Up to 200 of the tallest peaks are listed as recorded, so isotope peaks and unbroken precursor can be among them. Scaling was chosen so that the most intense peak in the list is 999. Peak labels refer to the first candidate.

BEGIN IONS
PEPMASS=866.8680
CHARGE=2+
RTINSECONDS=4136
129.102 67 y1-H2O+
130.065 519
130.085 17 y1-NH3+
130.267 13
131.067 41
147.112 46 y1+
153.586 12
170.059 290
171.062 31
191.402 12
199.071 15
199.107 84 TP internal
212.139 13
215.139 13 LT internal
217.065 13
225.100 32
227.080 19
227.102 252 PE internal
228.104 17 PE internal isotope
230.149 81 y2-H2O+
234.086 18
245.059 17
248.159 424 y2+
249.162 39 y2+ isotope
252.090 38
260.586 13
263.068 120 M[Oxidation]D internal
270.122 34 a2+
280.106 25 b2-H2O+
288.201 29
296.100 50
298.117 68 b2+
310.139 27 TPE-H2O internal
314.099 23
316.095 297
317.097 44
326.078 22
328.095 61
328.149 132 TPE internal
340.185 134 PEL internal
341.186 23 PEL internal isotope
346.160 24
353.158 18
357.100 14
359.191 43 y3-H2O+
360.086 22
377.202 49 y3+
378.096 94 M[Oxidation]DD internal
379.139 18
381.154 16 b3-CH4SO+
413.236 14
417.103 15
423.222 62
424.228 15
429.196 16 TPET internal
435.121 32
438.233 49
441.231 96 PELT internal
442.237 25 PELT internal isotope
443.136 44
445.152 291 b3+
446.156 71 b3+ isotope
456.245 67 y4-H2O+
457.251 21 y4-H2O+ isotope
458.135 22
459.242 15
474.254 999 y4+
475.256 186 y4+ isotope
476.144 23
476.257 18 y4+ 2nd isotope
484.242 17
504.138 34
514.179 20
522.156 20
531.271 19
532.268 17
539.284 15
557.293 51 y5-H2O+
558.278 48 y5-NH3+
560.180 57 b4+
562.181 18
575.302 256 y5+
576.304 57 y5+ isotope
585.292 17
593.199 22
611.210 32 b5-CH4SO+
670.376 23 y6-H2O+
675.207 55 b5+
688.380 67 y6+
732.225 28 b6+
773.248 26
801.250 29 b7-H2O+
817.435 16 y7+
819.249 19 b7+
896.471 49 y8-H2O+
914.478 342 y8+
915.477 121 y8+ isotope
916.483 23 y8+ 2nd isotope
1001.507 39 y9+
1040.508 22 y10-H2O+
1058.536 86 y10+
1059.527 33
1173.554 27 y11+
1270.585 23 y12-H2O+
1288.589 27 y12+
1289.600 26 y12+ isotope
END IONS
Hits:
- [Gln->pyro-Glu]-QWM[Oxidation]DDGSPELTPETK (firm, 99%)
Molecular formula: C74H109N17O29S

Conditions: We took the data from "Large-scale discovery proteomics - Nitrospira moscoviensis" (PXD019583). Derived from Nitrospira moscoviensis. Conditions of this sample: run type: fraction series; strain: M-1; genome: NZ_CP011801.1; material: cells; medium: NOB mineral salts medium with nitrite; setting: membrane bioreactor, steady state; extract: soluble protein fraction, high pH reversed-phase fractionated; fraction: high pH fraction 2. The peptides come from proteins digested with trypsin. The instrument used was Q Exactive.